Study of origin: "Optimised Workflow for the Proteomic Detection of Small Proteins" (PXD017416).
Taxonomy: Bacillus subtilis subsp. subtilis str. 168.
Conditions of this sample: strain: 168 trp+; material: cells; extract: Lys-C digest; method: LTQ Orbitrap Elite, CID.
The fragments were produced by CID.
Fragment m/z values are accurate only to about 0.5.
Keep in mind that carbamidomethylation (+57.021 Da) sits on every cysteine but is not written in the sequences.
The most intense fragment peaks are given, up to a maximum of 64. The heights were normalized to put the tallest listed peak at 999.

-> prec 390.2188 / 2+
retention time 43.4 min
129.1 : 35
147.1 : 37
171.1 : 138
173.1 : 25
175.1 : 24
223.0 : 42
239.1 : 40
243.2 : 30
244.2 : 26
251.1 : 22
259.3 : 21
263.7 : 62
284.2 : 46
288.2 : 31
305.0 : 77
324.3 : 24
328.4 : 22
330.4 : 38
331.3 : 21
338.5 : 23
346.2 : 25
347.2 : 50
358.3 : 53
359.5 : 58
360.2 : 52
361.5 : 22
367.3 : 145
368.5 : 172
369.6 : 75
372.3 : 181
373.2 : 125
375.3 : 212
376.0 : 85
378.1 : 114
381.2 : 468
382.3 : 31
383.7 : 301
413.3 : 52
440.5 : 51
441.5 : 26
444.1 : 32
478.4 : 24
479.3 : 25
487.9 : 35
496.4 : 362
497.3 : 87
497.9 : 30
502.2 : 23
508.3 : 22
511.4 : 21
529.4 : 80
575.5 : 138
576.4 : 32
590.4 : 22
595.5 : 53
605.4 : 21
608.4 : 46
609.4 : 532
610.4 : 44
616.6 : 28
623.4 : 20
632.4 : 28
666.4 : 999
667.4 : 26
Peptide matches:
1. IGLEYGK (0.99)
Mods: none
Calculated monoisotopic mass: 778.4225 Da
Backbone bonds with an ion: 5 of 6
Source protein: Uncharacterized protein YgxA (ygxA, Q04385)
Position in protein: 122-128
Protein's organism: Bacillus subtilis
Precursor neutral mass: 778.423 Da
Order not shown by the fragments: Y5-G6
Ions assigned: y1 +K = 147.1 | y3 +YG = 367.3 | y4 +E = 496.4 | y5 +L = 609.4 | y6 +G = 666.4 | b2 +IG = 171.1 | b3 +L = 284.2 | b4 +E = 413.3 | p-H2O²⁺ = 381.2 | y4 iso1 = 497.3 | y5 iso1 = 610.4 | y6 iso1 = 667.4